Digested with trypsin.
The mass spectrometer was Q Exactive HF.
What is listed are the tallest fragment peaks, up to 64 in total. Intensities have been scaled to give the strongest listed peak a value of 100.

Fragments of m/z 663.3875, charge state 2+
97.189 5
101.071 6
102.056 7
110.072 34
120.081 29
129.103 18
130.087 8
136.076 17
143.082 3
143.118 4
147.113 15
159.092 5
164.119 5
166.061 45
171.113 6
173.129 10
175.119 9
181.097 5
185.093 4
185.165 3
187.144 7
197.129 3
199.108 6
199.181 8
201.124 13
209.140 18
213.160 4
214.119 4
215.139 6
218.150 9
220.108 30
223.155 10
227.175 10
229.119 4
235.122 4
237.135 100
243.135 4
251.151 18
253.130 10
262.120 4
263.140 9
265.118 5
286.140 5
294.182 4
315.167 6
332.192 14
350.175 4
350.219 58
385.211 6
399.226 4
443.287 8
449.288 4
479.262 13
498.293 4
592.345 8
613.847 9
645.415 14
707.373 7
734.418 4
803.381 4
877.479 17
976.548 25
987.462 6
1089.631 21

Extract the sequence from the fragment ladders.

The precursor sits at m/z 663.3875 with charge 2+, so the neutral mass is 1324.760 Da.

In the y series, reading runs from the C-terminus and begins at water plus a proton (19.018):
y1 147.113: +128.095 = K
y2 218.150: +71.037 = A
y3 332.192: +114.042 = N
y4 479.262: +147.070 = F
y5 592.345: +113.083 = L/I
y6 707.373: +115.028 = D
y8 877.479: +170.106 = possibly A + V, or G + L/I (order not shown)
y9 976.548: +99.069 = V
y10 1089.631: +113.083 = L/I
From the last y ion up to MH+: 236.14 = possibly H + V (order not shown)

Starting from a proton (1.007), the b series reads from the N-terminus:
b2 237.135: +236.128 = possibly H + V (order not shown)
b3 350.219: +113.084 = L/I
b4 449.288: +99.069 = V
b? 734.418: +285.130 = possibly E + R, or V + W (order not shown)

Together the steps give {236.128}LV{170.106}DLFNAK, with each open stretch written as its mass. L = Leu or Ile.

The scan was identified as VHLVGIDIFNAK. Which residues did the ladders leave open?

236.128 Da is VH, whose residues add up to 236.127.
170.106 Da is GI, whose residues add up to 170.106.
Its calculated mass is 1324.750 Da, and the precursor gives 1324.760.

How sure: 99%
Fragment assignments: y1 at 147.113, y2 at 218.150, y3 at 332.192, y4 at 479.262, y5 at 592.345, y6 at 707.373, y8 at 877.479, y9 at 976.548, y10 at 1089.631, y11++ at 613.847, b2 at 237.135, b3 at 350.219, b4 at 449.288, b7 at 734.418, y1-H2O at 129.103, y1-NH3 at 130.087, y2-NH3 at 201.124, y3-NH3 at 315.167, a2 at 209.140, int. GI-CO at 143.118, int. GI at 171.113, int. LV-CO at 185.165, int. LV at 213.160, int. HL-CO at 223.155, int. ID at 229.119, int. HL at 251.151, int. FN at 262.120, int. GID at 286.140, int. VGID at 385.211, int. GIDI at 399.226, imm. H at 110.072, imm. F at 120.081